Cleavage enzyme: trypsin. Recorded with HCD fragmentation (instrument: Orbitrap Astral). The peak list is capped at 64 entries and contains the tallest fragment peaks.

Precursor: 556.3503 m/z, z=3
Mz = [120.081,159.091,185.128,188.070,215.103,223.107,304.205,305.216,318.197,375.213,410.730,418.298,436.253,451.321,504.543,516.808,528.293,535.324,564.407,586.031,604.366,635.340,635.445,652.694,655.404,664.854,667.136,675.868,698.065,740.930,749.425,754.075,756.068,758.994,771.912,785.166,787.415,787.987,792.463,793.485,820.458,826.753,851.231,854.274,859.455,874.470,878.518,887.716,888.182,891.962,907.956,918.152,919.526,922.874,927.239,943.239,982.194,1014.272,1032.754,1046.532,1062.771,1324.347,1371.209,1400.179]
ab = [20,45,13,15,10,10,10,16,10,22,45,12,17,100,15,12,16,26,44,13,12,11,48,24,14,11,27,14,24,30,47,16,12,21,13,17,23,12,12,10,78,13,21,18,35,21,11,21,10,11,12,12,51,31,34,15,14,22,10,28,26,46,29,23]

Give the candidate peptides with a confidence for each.
[+304.2071]-MVVDAVLAIK[+304.2071]
How sure: confident, 99%

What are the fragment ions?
{"y_1": 451.321, "y_2": 564.407, "y_3": 635.445, "b_1": 436.253, "b_2": 535.324, "b_4": 749.425, "b_5": 820.458, "b_6": 919.526, "a_5": 792.463, "cleaved tag": 305.216}

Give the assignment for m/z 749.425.
The peak at m/z 749.425 is the ion b_4, which here means the first 4 residues (MVVD), charge 1+.

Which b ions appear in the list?
b1, b2, b4, b5 and b6.

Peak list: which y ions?
y1, y2 and y3.